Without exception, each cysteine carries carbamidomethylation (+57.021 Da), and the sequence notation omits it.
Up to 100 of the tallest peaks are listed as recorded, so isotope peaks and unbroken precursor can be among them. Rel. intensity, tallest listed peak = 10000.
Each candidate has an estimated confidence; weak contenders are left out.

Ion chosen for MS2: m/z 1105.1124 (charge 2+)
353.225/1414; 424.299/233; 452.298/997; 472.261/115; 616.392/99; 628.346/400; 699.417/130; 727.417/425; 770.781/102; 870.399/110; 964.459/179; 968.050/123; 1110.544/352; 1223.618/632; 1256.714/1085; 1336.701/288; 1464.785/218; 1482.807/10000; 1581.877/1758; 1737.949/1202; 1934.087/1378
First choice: FQPVK[Formyl]VPEPTVDETIQILK
Assignment confidence: 0.40
Competing matches: another sequence or form, probability 0.60
Neutral mass: 2208.210 Da
Peak annotations: 1256.714 [y11], 1482.807 [y13], 1581.877 [y14], 1934.087 [y17], 472.261 [b4], 628.346 [b5], 727.417 [b6], 1464.785 [y13-18], 699.417 [a6]

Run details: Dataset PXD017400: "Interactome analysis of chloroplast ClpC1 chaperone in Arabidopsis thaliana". Source species: Arabidopsis thaliana. In vivo substrate trapping of the chloroplast chaperone CLPC1 in Arabidopsis thaliana. Rosette leaf extracts from plants expressing STREPII-tagged CLPC1 wild type or a Walker B trap mutant were affinity purified and analysed by gel-slice LC-MS/MS to find enriched interactors. Strep-Tactin XT affinity purification, SDS-PAGE, 6 gel slices per lane, in-gel trypsin digestion, nanoLC C18 100 min gradient, Q Exactive data-dependent MS/MS. Sample details: material: rosette leaf, StrepTactin affinity eluate. The digestion used trypsin. The spectra were recorded on Q Exactive.